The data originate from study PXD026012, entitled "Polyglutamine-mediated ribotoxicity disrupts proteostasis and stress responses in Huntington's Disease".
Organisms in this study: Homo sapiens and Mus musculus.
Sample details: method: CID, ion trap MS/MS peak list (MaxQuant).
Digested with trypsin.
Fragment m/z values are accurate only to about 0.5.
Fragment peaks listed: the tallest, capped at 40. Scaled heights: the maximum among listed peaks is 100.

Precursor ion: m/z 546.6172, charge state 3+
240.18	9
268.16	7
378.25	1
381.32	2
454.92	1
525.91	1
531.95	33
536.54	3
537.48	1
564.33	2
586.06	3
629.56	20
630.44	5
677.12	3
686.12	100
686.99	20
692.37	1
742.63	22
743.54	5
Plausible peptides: {"AVPLSSHDDLDDILK": 0.90}
PTMs: none | Calculated mass: 1636.8308 Da | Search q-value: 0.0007 | Protein match: A-kinase anchor protein 9 (Akap9, Q70FJ1) | Neutral mass: 1636.830 Da | Order taken from the database: A1-P3, S6-H7, D8-K15
Fragment matches: y10(2+) at 586.06 | y11(2+) at 629.56 | y12(2+) at 686.12 | b3 at 268.16 | b4 at 381.32 | b7 at 692.37 | a3 at 240.18